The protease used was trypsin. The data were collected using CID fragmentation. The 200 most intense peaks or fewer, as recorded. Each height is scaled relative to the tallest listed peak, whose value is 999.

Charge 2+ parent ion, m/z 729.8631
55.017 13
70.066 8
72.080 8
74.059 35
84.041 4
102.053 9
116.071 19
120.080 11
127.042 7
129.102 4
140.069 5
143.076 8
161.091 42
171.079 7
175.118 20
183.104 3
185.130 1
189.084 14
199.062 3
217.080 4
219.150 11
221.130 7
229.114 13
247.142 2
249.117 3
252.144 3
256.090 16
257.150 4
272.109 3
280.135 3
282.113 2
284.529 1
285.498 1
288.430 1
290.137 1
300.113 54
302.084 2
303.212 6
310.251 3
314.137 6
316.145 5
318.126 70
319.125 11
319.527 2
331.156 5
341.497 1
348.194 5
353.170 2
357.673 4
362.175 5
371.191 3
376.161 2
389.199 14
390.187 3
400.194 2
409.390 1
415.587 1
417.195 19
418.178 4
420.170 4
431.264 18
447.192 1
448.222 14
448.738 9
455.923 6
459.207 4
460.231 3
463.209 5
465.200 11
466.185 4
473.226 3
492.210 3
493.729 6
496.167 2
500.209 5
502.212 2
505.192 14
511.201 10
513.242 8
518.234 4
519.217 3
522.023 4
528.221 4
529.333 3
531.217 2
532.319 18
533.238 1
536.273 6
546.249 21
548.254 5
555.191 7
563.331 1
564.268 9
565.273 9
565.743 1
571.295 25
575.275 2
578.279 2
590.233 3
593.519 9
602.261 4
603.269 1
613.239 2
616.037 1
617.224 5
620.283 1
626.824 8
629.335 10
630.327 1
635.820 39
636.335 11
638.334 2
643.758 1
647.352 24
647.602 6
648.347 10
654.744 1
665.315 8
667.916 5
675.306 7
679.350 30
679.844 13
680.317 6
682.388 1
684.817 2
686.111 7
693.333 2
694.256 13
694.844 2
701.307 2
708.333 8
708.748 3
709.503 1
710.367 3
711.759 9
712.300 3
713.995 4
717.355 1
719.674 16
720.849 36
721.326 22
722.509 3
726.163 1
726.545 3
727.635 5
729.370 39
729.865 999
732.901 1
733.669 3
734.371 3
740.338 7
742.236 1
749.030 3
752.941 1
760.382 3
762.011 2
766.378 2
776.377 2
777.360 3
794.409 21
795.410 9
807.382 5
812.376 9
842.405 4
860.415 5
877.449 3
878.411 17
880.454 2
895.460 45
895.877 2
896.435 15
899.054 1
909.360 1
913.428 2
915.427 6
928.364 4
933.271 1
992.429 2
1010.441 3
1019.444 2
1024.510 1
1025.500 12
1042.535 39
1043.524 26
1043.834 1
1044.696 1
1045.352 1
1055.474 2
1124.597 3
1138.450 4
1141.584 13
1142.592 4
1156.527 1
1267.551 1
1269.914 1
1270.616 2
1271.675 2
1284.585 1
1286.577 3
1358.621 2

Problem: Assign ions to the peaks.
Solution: 72.080 immonium V, 74.059 a1, 102.053 immonium E, 120.080 immonium F, 161.091 a2, 171.079 b2-H2O, 175.118 y1, 189.084 b2, 217.080 internal SE, 219.150 internal VF-CO, 247.142 internal VF, 290.137 a3, 300.113 b3-H2O, 303.212 y2, 318.126 b3, 389.199 y6-NH3(2+), 417.195 b4, 431.264 y3, 492.210 internal FDTQ, 532.319 y4, 546.249 b5-H2O, 564.268 b5, 571.295 y9(2+), 626.824 y10-H2O(2+), 629.335 y5-H2O, 630.327 y5-NH3, 635.820 y10(2+), 647.352 y5, 665.315 b6, 679.350 y11(2+), 720.849 precursor-H2O(2+), 729.865 precursor(2+), 794.409 y6, 795.410 y6 13C, 812.376 b7, 877.449 y7-H2O, 895.460 y7, 1010.441 b9-H2O, 1024.510 y8-H2O, 1025.500 y8-NH3, 1042.535 y8, 1141.584 y9, 1142.592 y9 13C, 1156.527 b10, 1270.616 y10, 1284.585 b11

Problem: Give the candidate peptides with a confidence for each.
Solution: TSEVFTFDTQKR, 99%

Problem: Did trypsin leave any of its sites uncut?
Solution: It contains 1, located after K11.

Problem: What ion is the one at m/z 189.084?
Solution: It is b2 at m/z 189.084: the first 2 residues (TS), charge 1+.

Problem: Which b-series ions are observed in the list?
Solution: b2, b3, b4, b5, b6, b7, b10 and b11.